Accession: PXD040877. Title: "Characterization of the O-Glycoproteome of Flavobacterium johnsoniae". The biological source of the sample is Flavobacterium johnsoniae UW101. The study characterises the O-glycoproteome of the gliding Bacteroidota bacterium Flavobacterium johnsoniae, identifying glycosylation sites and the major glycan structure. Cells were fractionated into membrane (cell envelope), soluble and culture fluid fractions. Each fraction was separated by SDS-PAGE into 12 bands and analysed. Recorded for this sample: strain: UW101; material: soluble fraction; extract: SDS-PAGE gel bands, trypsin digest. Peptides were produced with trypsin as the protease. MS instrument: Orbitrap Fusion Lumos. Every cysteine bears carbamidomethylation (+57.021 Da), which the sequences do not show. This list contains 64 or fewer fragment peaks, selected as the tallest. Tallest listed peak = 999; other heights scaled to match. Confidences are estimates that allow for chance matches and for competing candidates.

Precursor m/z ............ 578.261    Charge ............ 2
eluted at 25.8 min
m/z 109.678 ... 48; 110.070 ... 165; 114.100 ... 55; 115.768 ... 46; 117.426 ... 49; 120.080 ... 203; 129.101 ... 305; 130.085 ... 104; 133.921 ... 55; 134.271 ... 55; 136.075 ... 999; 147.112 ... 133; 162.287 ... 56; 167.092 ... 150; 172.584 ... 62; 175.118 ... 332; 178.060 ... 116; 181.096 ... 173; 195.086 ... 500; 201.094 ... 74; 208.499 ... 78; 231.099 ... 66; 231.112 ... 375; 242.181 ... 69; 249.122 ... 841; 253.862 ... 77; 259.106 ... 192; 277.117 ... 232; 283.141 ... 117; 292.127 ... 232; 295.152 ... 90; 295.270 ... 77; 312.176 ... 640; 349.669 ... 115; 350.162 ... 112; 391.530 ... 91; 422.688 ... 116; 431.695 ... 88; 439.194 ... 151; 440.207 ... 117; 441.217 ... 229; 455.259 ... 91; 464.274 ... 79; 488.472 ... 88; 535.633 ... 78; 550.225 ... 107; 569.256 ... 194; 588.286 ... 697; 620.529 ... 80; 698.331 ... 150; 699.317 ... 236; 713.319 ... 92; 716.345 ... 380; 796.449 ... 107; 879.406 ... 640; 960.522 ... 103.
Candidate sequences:
1. EFYQFEHR [99%]
PTMs: none
Bond coverage: 6 of 7
Organism: Flavobacterium johnsoniae
Order taken from the database: E1-F2
Fragment annotation:
m/z 110.070: immonium H
m/z 120.080: immonium F
m/z 136.075: immonium Y
m/z 175.118: y1
m/z 249.122: a2
m/z 259.106: b2-H2O
m/z 277.117: b2
m/z 292.127: int(YQ)
m/z 295.152: y2-NH3
m/z 312.176: y2
m/z 349.669: y5-H2O(2+)
m/z 350.162: y5-NH3(2+)
m/z 431.695: y6-NH3(2+)
m/z 439.194: int(FYQ)
m/z 440.207: y6(2+)
m/z 441.217: y3
m/z 550.225: b4-H2O
m/z 569.256: parent-H2O(2+)
m/z 588.286: y4
m/z 698.331: y5-H2O
m/z 699.317: y5-NH3
m/z 716.345: y5
m/z 879.406: y6